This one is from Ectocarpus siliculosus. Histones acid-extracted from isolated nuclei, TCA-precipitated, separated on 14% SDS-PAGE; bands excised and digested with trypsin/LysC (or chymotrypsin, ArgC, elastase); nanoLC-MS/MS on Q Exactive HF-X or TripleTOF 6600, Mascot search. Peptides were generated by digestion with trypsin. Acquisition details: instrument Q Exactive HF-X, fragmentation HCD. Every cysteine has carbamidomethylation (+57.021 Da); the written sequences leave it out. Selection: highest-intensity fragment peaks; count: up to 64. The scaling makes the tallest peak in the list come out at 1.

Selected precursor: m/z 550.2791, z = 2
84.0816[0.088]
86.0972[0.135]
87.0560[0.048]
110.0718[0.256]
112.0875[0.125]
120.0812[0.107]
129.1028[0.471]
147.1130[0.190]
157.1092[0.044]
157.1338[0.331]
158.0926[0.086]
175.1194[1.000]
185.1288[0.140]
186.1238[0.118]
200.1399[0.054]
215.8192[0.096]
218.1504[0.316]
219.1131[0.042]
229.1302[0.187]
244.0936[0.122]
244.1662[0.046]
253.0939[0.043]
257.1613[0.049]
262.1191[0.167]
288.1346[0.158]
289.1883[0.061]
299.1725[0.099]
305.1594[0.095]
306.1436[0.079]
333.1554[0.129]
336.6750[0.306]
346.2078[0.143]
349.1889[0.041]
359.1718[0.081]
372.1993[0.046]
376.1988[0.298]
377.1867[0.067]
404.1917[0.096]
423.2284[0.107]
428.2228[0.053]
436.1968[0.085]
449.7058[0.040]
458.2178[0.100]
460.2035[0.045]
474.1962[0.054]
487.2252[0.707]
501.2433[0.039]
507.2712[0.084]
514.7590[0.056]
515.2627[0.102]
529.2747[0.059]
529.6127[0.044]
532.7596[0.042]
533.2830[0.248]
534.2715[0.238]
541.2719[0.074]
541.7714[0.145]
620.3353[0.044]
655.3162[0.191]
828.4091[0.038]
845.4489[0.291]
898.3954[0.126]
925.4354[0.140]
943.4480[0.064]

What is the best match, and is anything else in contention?
- ALNEPERDR - confident

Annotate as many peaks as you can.
86.0972 imm. L/I | 87.0560 imm. N | 112.0875 imm. R-NH3 | 157.1092 y1-H2O | 157.1338 a2 | 158.0926 y1-NH3 | 175.1194 y1 | 185.1288 b2 | 299.1725 b3 | 336.6750 y5²⁺ | 449.7058 y7-NH3²⁺ | 458.2178 y7²⁺ | 514.7590 y8²⁺ | 541.2719 precursor-H2O²⁺ | 541.7714 precursor-NH3²⁺ | 655.3162 y5-NH3 | 898.3954 y7-NH3 | 925.4354 b8

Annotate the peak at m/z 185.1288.
The peak at m/z 185.1288 is assigned to b2, which represents the first 2 residues (AL), charge 1+.

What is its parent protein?
60S ribosomal protein L12 (Esi_0194_0014, D7FPM0), residues 84 to 92.

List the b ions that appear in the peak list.
b2, b3 and b8.